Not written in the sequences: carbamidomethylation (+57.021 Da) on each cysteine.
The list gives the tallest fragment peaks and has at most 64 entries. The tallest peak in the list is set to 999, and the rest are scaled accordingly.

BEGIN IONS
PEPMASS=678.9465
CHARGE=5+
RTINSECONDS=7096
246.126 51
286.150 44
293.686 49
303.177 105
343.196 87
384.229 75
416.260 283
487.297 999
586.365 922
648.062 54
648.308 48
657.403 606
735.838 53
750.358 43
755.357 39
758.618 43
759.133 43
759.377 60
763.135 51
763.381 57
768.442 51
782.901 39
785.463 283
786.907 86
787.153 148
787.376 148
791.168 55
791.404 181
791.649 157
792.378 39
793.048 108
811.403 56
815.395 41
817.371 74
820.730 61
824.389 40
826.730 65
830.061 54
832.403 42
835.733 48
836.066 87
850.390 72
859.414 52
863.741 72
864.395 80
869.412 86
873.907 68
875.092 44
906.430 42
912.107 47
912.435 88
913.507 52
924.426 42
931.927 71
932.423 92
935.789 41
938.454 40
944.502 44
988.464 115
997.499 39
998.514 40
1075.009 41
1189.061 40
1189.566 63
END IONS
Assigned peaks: y2-NH3 286.150, y5++ 293.686, y2 303.177, b3 343.196, y3 416.260, y4 487.297, y5 586.365, y6 657.403, b19+++ 755.357, y7-NH3 768.442, y7 785.463, b20+++ 793.048, b21+++ 826.730, b15++ 850.390, b22+++ 869.412, b23+++ 912.107, b23+++ iso1 912.435, b16++ 931.927, b16++ iso1 932.423, b24+++ 935.789, b17++ 988.464, b20++ 1189.061, b20++ iso1 1189.566
What it could be:
1) TQLGEDHEKTKESSEYLKCLTQQAVALQR [fairly confident, 90%]
Elemental formula: C143H236N42O51S
Calculated monoisotopic mass: 3389.6885 Da
Explained intensity: 63%
Measured neutral mass: 3389.696 Da

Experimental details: Species listed for the study: Homo sapiens and Mus musculus. The proteins underwent trypsin digestion. Data acquired on Q Exactive.